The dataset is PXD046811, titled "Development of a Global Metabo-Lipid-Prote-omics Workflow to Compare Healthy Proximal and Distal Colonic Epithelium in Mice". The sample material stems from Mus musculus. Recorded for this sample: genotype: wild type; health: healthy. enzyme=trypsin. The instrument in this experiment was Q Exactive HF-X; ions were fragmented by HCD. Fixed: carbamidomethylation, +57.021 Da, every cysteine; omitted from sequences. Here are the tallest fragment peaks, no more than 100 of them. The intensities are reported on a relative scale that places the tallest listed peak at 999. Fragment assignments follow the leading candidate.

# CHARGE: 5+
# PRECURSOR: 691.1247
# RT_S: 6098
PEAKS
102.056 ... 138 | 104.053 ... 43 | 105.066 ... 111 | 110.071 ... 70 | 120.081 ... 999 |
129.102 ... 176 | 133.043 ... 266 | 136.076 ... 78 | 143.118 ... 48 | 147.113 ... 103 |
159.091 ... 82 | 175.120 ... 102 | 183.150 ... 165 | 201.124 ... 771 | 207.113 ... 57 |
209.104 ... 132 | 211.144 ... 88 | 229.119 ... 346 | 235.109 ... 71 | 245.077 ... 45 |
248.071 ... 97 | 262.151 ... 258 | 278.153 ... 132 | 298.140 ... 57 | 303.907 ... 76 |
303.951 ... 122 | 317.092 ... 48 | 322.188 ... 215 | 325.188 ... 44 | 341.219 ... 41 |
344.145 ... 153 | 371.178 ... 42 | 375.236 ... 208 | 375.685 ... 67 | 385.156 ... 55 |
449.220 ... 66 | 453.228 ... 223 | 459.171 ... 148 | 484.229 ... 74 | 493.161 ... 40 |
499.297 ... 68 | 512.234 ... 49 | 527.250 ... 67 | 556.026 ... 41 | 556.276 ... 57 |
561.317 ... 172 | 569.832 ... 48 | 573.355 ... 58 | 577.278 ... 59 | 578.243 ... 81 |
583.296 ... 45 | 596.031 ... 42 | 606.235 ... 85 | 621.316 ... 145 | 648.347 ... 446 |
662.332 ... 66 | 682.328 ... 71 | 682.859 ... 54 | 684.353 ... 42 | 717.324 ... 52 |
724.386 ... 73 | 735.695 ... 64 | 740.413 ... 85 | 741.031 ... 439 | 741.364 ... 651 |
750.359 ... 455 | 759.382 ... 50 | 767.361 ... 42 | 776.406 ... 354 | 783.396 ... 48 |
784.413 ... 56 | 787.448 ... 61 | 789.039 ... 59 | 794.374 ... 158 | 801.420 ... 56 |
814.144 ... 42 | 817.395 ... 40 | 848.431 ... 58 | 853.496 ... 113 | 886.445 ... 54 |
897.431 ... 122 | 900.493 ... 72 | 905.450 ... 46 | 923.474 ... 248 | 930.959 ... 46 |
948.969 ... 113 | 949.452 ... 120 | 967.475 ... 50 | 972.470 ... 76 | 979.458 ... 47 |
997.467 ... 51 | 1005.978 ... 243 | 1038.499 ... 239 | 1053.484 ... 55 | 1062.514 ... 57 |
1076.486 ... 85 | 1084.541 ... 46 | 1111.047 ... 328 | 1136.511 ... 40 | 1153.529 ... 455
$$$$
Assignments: imm E 102.06, imm M 104.05, imm H 110.07, imm F 120.08, y1-H2O 129.10, imm C(cam) 133.04, imm Y 136.08, y1 147.11, imm W 159.09, b2 209.10, y2 278.15, internal PAE 298.14, b3 322.19, internal PLN 325.19, internal CPL 371.18, b7 2+ 375.69, b8 2+ 449.22, b4 453.23, b10-H2O 2+ 527.25, y8 2+ 577.28, b6 621.32, y5 717.32, y18 3+ 741.03, y18 3+ M+1 741.36, b7 750.36, y12 2+ 783.40, y19 3+ 794.37, b8 897.43, y14 2+ 905.45, y7-H2O 949.45, y7 967.48, y16-NH3 2+ 997.47, y16 2+ 1005.98, b10-H2O 1053.48, y17 2+ 1062.51, y18 2+ 1111.05, y8-NH3 1136.51
Putative IDs: {"AHIMPAEFSSCPLNSDEAVNKWLHFYEMK": "99%"}
PTMs: only the fixed ones
Chemical formula: C155H227N39O45S3
Calculated monoisotopic mass: 3450.5835 Da
Mass error: +1.0 ppm
Share of listed intensity explained: 46%
Residues the ladder does not order: A1-H2, P5-A6, N14-S15, D16-E17, A18-K21, L23-H24, F25-E27
Likely interfering peptide: DLDDFQSWLSR (2+), giving y1 175.12, b2 229.12, y2 262.15, b3 344.15, y3 375.24, b4 459.17, y4 561.32, y5 648.35, y6 776.41, y7 923.47, y8 1038.50, y9 1153.53